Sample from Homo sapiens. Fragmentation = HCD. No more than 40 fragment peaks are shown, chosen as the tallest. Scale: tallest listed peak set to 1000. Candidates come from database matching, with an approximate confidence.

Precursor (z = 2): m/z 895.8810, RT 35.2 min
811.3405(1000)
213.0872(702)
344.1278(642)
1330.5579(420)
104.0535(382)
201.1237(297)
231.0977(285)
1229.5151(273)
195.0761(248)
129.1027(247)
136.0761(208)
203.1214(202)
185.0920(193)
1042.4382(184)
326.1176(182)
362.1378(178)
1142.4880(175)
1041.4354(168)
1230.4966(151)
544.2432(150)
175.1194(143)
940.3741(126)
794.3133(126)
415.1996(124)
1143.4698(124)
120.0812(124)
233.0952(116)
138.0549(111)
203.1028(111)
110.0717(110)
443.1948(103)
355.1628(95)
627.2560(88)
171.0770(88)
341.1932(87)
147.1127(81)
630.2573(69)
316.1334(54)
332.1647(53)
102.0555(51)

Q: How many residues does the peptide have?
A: Residue count: 15.

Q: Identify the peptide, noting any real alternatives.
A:
1. ETMVTSTTEPSRC[+57.0215]EY (almost certain)

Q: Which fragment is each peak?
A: 102.0555 a1, 104.0535 imm M, 136.0761 imm Y, 185.0920 internal PS, 201.1237 internal VT, 203.1028 a2, 213.0872 b2-H2O, 231.0977 b2, 233.0952 internal TM, 332.1647 internal TMV, 341.1932 internal PSR, 344.1278 b3-H2O, 362.1378 b3, 443.1948 b4-H2O, 544.2432 b5-H2O, 627.2560 y4, 794.3133 y6-NH3, 811.3405 y6, 1041.4354 y8, 1042.4382 y8+i, 1142.4880 y9, 1229.5151 y10, 1330.5579 y11